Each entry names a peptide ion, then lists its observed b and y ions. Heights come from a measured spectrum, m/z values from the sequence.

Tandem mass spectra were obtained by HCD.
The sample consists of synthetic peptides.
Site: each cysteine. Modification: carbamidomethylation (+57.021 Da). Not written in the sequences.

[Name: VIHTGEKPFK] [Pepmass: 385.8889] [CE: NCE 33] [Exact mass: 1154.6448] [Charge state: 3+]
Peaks
> x=147.113 h=37 label=y1
> x=196.121 h=17 label=y3²⁺
> x=213.160 h=7 label=b2
> x=294.181 h=33 label=y2
> x=350.219 h=13 label=b3
> x=353.200 h=5 label=y6²⁺
> x=391.234 h=100 label=y3
> x=403.724 h=6 label=y7²⁺
> x=472.253 h=63 label=y8²⁺
> x=508.288 h=2 label=b5
> x=519.329 h=18 label=y4
> x=528.795 h=5 label=y9²⁺
> x=637.330 h=5 label=b6
> x=705.393 h=35 label=y6
> x=806.441 h=67 label=y7

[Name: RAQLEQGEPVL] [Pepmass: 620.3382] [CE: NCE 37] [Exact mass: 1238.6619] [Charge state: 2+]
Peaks
> x=132.102 h=5 label=y1
> x=231.170 h=5 label=y2
> x=299.669 h=2 label=b5²⁺
> x=328.223 h=20 label=y3
> x=356.204 h=7 label=b3
> x=363.698 h=2 label=b6²⁺
> x=392.209 h=4 label=b7²⁺
> x=456.730 h=2 label=b8²⁺
> x=469.288 h=9 label=b4
> x=598.331 h=19 label=b5
> x=726.389 h=20 label=b6
> x=783.411 h=20 label=b7
> x=884.472 h=59 label=y8
> x=912.453 h=100 label=b8
> x=1108.575 h=4 label=b10

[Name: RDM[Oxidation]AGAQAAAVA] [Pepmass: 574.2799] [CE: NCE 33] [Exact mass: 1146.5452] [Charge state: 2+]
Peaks
> x=189.123 h=12 label=y2
> x=309.637 h=6 label=b6²⁺
> x=373.666 h=31 label=b7²⁺
> x=409.185 h=100 label=b8²⁺
> x=444.703 h=32 label=b9²⁺
> x=480.222 h=5 label=b10²⁺
> x=547.229 h=2 label=b5
> x=618.266 h=4 label=b6
> x=746.325 h=11 label=b7
> x=817.362 h=11 label=b8
> x=888.399 h=9 label=b9
> x=959.436 h=26 label=b10

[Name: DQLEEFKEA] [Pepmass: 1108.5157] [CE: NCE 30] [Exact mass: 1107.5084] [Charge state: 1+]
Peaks
> x=219.098 h=2 label=y2
> x=244.093 h=100 label=b2
> x=347.193 h=51 label=y3
> x=357.177 h=63 label=b3
> x=486.219 h=56 label=b4
> x=494.261 h=38 label=y4
> x=615.262 h=56 label=b5
> x=623.304 h=19 label=y5
> x=752.346 h=11 label=y6
> x=762.330 h=19 label=b6
> x=865.430 h=9 label=y7
> x=890.425 h=4 label=b7
> x=993.489 h=6 label=y8
> x=1019.468 h=49 label=b8

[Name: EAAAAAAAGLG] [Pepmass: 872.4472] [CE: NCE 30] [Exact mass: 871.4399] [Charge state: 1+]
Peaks
> x=189.123 h=2 label=y2
> x=201.087 h=8 label=b2
> x=246.145 h=3 label=y3
> x=272.124 h=31 label=b3
> x=317.182 h=3 label=y4
> x=343.161 h=40 label=b4
> x=388.219 h=4 label=y5
> x=414.198 h=65 label=b5
> x=459.256 h=5 label=y6
> x=485.235 h=100 label=b6
> x=530.293 h=2 label=y7
> x=556.273 h=81 label=b7
> x=627.310 h=23 label=b8
> x=684.331 h=39 label=b9
> x=797.415 h=4 label=b10

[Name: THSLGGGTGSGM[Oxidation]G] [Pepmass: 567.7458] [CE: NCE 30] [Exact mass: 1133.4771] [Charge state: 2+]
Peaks
> x=223.075 h=80 label=y2
> x=239.114 h=100 label=b2
> x=280.096 h=45 label=y3
> x=326.146 h=27 label=b3
> x=367.128 h=25 label=y4
> x=384.685 h=12 label=b9²⁺
> x=424.150 h=18 label=y5
> x=456.712 h=27 label=b11²⁺
> x=496.251 h=11 label=b5
> x=525.197 h=17 label=y6
> x=530.230 h=11 label=b12²⁺
> x=553.273 h=11 label=b6
> x=610.294 h=17 label=b7
> x=696.262 h=11 label=y9
> x=711.342 h=33 label=b8
> x=768.363 h=31 label=b9
> x=855.396 h=43 label=b10
> x=912.417 h=99 label=b11

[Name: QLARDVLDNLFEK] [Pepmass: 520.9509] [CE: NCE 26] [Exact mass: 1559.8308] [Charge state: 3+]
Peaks
> x=147.113 h=18 label=y1
> x=242.150 h=6 label=b2
> x=276.155 h=11 label=y2
> x=292.661 h=3 label=b5²⁺
> x=342.195 h=4 label=b6²⁺
> x=423.224 h=29 label=y3
> x=439.735 h=11 label=y7²⁺
> x=513.272 h=4 label=b9²⁺
> x=536.308 h=16 label=y4
> x=569.814 h=1 label=b10²⁺
> x=584.315 h=3 label=b5
> x=624.833 h=6 label=y10²⁺
> x=650.351 h=37 label=y5
> x=660.351 h=66 label=y11²⁺
> x=683.383 h=14 label=b6
> x=707.870 h=2 label=b12²⁺
> x=716.893 h=19 label=y12²⁺
> x=765.378 h=100 label=y6
> x=796.468 h=2 label=b7
> x=878.462 h=40 label=y7
> x=977.530 h=3 label=y8
> x=1025.537 h=1 label=b9

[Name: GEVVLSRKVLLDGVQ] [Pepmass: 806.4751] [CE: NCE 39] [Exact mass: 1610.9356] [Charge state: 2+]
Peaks
> x=147.076 h=100 label=y1
> x=187.071 h=58 label=b2
> x=246.145 h=18 label=y2
> x=286.140 h=64 label=b3
> x=303.166 h=2 label=y3
> x=385.208 h=18 label=b4
> x=418.193 h=8 label=y4
> x=484.798 h=5 label=b9²⁺
> x=498.292 h=4 label=b5
> x=531.277 h=6 label=y5
> x=585.324 h=3 label=b6
> x=741.425 h=11 label=b7
> x=869.520 h=28 label=b8
> x=968.589 h=16 label=b9
> x=1081.673 h=24 label=b10
> x=1114.658 h=6 label=y10
> x=1194.757 h=7 label=b11
> x=1227.742 h=9 label=y11
> x=1309.784 h=15 label=b12
> x=1326.810 h=4 label=y12
> x=1366.805 h=6 label=b13

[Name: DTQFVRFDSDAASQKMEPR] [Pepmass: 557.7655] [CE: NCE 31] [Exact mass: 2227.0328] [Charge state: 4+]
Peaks
> x=175.119 h=12 label=y1
> x=217.082 h=20 label=b2
> x=272.172 h=79 label=y2
> x=330.679 h=6 label=y5²⁺
> x=345.140 h=6 label=b3
> x=394.708 h=2 label=y6²⁺
> x=401.214 h=14 label=y3
> x=438.224 h=15 label=y7²⁺
> x=473.742 h=11 label=y8²⁺
> x=492.209 h=3 label=b4
> x=509.261 h=24 label=y9²⁺
> x=532.255 h=32 label=y4
> x=546.595 h=22 label=y14³⁺
> x=548.757 h=5 label=b9²⁺
> x=566.774 h=6 label=y10²⁺
> x=579.618 h=34 label=y15³⁺
> x=610.290 h=14 label=y11²⁺
> x=628.640 h=100 label=y16³⁺
> x=660.350 h=24 label=y5
> x=667.804 h=7 label=y12²⁺
> x=671.327 h=77 label=y17³⁺
> x=705.009 h=3 label=y18³⁺
> x=741.338 h=3 label=y13²⁺
> x=788.408 h=8 label=y6
> x=875.440 h=10 label=y7
> x=946.477 h=4 label=y8
> x=1009.474 h=3 label=b8
> x=1096.506 h=2 label=b9
> x=1353.607 h=1 label=b12

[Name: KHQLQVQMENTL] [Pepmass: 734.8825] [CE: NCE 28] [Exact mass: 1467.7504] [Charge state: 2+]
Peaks
> x=132.102 h=6 label=y1
> x=233.150 h=53 label=y2
> x=266.161 h=27 label=b2
> x=347.193 h=18 label=y3
> x=394.220 h=26 label=b3
> x=431.748 h=22 label=b7²⁺
> x=476.235 h=5 label=y4
> x=497.269 h=27 label=b8²⁺
> x=507.304 h=26 label=b4
> x=561.790 h=58 label=b9²⁺
> x=607.276 h=8 label=y5
> x=618.811 h=62 label=b10²⁺
> x=669.335 h=100 label=b11²⁺
> x=834.403 h=3 label=y7
> x=862.489 h=68 label=b7
> x=993.530 h=47 label=b8
> x=1122.572 h=72 label=b9
> x=1236.615 h=27 label=b10

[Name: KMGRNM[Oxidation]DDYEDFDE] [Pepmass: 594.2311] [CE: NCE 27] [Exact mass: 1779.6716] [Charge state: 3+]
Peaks
> x=148.060 h=69 label=y1
> x=263.087 h=39 label=y2
> x=410.156 h=2 label=y3
> x=473.265 h=2 label=b4
> x=482.702 h=9 label=b8²⁺
> x=564.234 h=16 label=b9²⁺
> x=628.755 h=29 label=b10²⁺
> x=686.269 h=100 label=b11²⁺
> x=759.803 h=27 label=b12²⁺
> x=817.317 h=57 label=b13²⁺
> x=849.371 h=3 label=b7
> x=964.398 h=4 label=b8

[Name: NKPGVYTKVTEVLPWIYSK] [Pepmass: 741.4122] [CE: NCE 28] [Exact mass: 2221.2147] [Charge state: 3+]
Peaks
> x=147.113 h=4 label=y1
> x=234.145 h=5 label=y2
> x=243.145 h=15 label=b2
> x=397.208 h=13 label=y3
> x=494.285 h=2 label=b9²⁺
> x=510.292 h=4 label=y4
> x=609.330 h=3 label=b11²⁺
> x=658.864 h=4 label=b12²⁺
> x=659.351 h=2 label=b6
> x=696.372 h=2 label=y5
> x=715.406 h=7 label=b13²⁺
> x=760.399 h=3 label=b7
> x=793.424 h=33 label=y6
> x=856.972 h=2 label=b15²⁺
> x=863.974 h=3 label=y14²⁺
> x=888.494 h=3 label=b8
> x=906.508 h=12 label=y7
> x=913.509 h=3 label=y15²⁺
> x=942.019 h=3 label=y16²⁺
> x=990.546 h=100 label=y17²⁺
> x=1005.577 h=7 label=y8
> x=1134.619 h=5 label=y9
> x=1235.667 h=11 label=y10
> x=1334.735 h=9 label=y11
> x=1462.830 h=1 label=y12

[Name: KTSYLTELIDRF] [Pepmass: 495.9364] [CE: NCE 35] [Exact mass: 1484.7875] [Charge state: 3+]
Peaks
> x=166.086 h=13 label=y1
> x=230.150 h=4 label=b2
> x=275.653 h=9 label=y4²⁺
> x=317.182 h=2 label=b3
> x=322.187 h=33 label=y2
> x=332.195 h=5 label=y5²⁺
> x=347.692 h=3 label=b6²⁺
> x=437.214 h=70 label=y3
> x=480.245 h=27 label=b4
> x=550.298 h=100 label=y4
> x=593.329 h=21 label=b5
> x=663.382 h=49 label=y5
> x=694.377 h=6 label=b6
> x=792.425 h=18 label=y6
> x=823.420 h=18 label=b7
> x=893.473 h=6 label=y7
> x=936.504 h=4 label=b8

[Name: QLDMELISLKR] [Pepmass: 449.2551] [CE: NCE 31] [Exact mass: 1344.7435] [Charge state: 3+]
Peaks
> x=175.119 h=22 label=y1
> x=242.150 h=1 label=b2
> x=252.169 h=11 label=y4²⁺
> x=303.214 h=9 label=y2
> x=308.711 h=9 label=y5²⁺
> x=365.253 h=9 label=y6²⁺
> x=416.298 h=13 label=y3
> x=429.774 h=8 label=y7²⁺
> x=495.294 h=7 label=y8²⁺
> x=503.330 h=100 label=y4
> x=552.808 h=9 label=y9²⁺
> x=616.414 h=48 label=y5
> x=617.260 h=3 label=b5
> x=729.498 h=21 label=y6
> x=858.541 h=13 label=y7